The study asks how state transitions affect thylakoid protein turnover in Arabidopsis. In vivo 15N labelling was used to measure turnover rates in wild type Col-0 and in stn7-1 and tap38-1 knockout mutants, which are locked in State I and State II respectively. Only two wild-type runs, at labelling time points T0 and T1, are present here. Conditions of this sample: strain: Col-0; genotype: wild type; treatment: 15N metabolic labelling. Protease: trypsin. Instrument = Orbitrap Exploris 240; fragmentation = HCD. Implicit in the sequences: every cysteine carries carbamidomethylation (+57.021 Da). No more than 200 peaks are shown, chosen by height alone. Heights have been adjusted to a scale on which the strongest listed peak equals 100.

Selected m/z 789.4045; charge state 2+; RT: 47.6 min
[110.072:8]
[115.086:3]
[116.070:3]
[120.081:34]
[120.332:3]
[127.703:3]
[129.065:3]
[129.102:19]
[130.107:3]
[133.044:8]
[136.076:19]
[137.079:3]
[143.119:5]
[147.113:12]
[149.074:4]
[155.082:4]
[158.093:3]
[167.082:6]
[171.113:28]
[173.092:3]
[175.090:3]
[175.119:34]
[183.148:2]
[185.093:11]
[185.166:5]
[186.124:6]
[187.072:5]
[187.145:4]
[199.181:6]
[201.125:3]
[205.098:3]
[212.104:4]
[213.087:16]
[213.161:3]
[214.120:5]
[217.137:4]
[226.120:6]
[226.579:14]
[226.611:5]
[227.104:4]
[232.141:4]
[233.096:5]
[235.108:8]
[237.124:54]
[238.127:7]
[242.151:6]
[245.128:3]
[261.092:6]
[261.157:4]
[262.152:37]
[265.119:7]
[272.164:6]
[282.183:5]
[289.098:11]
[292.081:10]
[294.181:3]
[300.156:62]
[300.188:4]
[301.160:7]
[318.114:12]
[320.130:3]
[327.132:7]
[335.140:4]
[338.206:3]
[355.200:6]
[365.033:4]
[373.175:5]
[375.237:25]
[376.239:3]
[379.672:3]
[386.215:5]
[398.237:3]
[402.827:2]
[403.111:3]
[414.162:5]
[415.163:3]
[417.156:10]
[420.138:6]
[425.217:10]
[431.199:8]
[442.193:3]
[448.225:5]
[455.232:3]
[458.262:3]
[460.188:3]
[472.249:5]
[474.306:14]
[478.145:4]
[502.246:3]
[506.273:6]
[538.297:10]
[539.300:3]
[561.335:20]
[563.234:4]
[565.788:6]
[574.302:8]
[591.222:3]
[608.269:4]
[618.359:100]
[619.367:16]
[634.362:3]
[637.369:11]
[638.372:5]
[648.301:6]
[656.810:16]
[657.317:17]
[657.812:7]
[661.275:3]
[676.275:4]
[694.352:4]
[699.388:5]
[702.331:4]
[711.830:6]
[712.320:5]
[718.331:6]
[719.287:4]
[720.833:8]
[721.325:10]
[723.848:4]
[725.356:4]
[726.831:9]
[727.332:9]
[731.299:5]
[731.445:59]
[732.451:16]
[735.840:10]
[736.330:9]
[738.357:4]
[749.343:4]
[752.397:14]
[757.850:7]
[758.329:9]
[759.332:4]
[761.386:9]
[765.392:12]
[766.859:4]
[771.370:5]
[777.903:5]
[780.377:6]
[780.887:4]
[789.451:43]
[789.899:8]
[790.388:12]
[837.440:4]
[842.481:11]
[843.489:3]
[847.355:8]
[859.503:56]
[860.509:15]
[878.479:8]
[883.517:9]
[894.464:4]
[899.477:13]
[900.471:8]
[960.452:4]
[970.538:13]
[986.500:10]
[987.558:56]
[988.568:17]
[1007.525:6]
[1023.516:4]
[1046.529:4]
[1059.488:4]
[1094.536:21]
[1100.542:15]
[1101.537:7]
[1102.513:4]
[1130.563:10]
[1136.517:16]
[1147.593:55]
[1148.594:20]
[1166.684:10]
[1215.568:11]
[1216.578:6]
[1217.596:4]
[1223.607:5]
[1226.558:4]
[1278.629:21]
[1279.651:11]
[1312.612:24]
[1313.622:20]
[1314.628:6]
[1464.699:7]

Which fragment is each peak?
175.119 → y1 +R
262.152 → y2 +S
375.237 → y3 +L
474.306 → y4 +V
561.335 → y5 +S
618.359 → y6 +G
731.445 → y7 +L
859.503 → y8 +Q
987.558 → y9 +Q
1147.593 → y10 +C
574.302 → y10++
1278.629 → y11 +M
1464.699 → y13 +GE
171.113 → b2 +LG
300.156 → b3 +E
431.199 → b4 +M
591.222 → b5 +C
719.287 → b6 +Q
847.355 → b7 +Q
158.093 → y1-NH3
245.128 → y2-NH3
842.481 → y8-NH3
970.538 → y9-NH3
1130.563 → y10-NH3
565.788 → y10-NH3++
723.848 → y13-H2O++
143.119 → a2
272.164 → a3
563.234 → a5
185.166 → int VL-CO
187.072 → int GE
201.125 → int LS
213.161 → int VL
233.096 → int EM-CO
242.151 → int QL
261.092 → int EM
289.098 → int CQ
292.081 → int MC
318.114 → int GEM
417.156 → int CQQ
420.138 → int MCQ
478.145 → int GEMC
133.044 → imm C(cam)
301.160 → b3 M+1
376.239 → y3 M+1
619.367 → y6 M+1
732.451 → y7 M+1
843.489 → y8-NH3 M+1
860.509 → y8 M+1
988.568 → y9 M+1
1148.594 → y10 M+1

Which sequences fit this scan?
LGEMCQQLGSVLSR [90%]

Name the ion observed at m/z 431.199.
Peak at m/z 431.199, assigned b4: the first 4 residues (LGEM), charge 1+.